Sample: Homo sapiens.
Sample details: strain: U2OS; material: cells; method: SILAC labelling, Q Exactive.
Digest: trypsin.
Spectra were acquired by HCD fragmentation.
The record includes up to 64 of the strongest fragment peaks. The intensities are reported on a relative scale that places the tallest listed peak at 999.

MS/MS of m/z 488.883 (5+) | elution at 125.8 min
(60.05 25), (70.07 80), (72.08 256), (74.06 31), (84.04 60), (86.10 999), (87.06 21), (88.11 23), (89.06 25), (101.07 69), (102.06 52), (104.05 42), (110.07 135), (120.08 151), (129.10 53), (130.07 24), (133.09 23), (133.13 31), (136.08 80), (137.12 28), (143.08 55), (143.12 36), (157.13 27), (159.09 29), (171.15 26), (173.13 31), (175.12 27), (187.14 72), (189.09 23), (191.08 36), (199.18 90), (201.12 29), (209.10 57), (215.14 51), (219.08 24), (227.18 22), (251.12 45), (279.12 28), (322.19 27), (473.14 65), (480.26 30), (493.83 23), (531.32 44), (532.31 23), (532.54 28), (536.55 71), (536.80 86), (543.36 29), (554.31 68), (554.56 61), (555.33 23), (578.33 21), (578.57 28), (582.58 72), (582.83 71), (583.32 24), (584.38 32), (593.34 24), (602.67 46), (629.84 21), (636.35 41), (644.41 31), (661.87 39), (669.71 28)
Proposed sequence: LLAHVTLELQHYHQLLEKVR - 90%
Chemical formula: C112H182N32O29
Intensity explained: 58%
Bonds covered: 8 of 19
Measured neutral mass: 2439.379 Da
Order taken from the database: A3-V5, L7-Q10, Y12-L15, E17-V19
Labelled peaks: 175.12 [y1], 531.32 [y4], 644.41 [y5], 593.34 [y9^2+], 661.87 [y10^2+], 602.67 [y14^3+], 636.35 [y15^3+], 227.18 [b2], 199.18 [a2], 173.13 [VT-CO internal], 187.14 [TL-CO internal], 201.12 [VT internal], 209.10 [AH internal], 215.14 [TL internal], 322.19 [LAH internal], 72.08 [imm. V], 74.06 [imm. T], 84.04 [imm. E-H2O], 86.10 [imm. L/I], 101.07 [imm. Q], 102.06 [imm. E], 110.07 [imm. H], 136.08 [imm. Y]